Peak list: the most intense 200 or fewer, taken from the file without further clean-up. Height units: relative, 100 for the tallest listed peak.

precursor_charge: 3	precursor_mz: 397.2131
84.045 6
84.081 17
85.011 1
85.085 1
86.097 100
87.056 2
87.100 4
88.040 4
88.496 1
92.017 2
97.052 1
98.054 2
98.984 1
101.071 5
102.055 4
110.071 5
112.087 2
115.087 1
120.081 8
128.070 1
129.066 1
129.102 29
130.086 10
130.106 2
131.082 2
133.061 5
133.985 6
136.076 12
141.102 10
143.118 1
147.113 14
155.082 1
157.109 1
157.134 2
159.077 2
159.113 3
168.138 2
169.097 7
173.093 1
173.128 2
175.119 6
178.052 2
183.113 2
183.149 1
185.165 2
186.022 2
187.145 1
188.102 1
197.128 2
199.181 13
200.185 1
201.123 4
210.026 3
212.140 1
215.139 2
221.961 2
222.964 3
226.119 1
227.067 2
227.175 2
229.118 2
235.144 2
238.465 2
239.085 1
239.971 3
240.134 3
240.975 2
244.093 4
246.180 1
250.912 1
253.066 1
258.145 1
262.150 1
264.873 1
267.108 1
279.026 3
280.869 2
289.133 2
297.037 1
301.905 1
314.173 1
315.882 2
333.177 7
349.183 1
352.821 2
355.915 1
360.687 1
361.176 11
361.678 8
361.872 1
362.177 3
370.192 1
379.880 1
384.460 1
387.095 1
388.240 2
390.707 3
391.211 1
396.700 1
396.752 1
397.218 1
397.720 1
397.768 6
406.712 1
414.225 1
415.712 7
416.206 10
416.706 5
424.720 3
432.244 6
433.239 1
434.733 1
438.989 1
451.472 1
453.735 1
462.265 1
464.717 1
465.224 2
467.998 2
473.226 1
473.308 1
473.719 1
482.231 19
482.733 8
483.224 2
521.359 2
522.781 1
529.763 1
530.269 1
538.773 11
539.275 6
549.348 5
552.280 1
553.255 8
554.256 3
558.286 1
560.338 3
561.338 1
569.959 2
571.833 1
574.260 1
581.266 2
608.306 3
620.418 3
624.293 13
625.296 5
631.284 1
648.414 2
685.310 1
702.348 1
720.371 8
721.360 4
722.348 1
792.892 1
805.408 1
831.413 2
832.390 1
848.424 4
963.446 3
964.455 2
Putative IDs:
1. ILDQC[Carbamidomethyl]KVGEK: 0.99
Calculated monoisotopic mass: 1188.6173 Da
Precursor mass error: +0.2 ppm
Share of listed intensity explained: 55%
Backbone bonds with an ion: 8 of 9
Measured neutral mass: 1188.617 Da
Fragment ions: immonium L/I 86.097, y1-H2O 129.102, y8²⁺ 482.231, immonium K-NH3 84.081, y1 147.113, a2 199.181, y9²⁺ 538.773, y1-NH3 130.086, y7-NH3²⁺ 416.206, y6 720.371, y8²⁺ M+1 482.733, y3 333.177, y7-H2O²⁺ 415.712, y4 432.244, immonium E-H2O 84.045, y9²⁺ M+1 539.275, immonium Q 101.071, y7-NH3²⁺ M+1 416.706, immonium L/I M+1 87.100, y7 848.424, immonium E 102.055, internal LD-CO 201.123, internal DQ 244.093, immonium D 88.040, y8 963.446, y5 560.338, y7²⁺ 424.720, internal LD 229.118, b2 227.175, internal C[Carbamidomethyl]K 289.133, y1-H2O M+1 130.106, y8 M+1 964.455, y7-NH3 831.413, y8-NH3²⁺ 473.719, y9-H2O²⁺ M+1 530.269, y8-H2O²⁺ 473.226, y6²⁺ 360.687, y2-H2O 258.145, precursor³⁺ 397.218, a2 M+1 200.185, y5 M+1 561.338, y6-H2O 702.348, y9-H2O²⁺ 529.763, immonium K-NH3 M+1 85.085

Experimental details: The origin of the sample is Nicotiana tabacum. The sample: material: leaves; treatment: formaldehyde crosslinking; extract: anti-myc immunoprecipitation. Spectra from Q Exactive.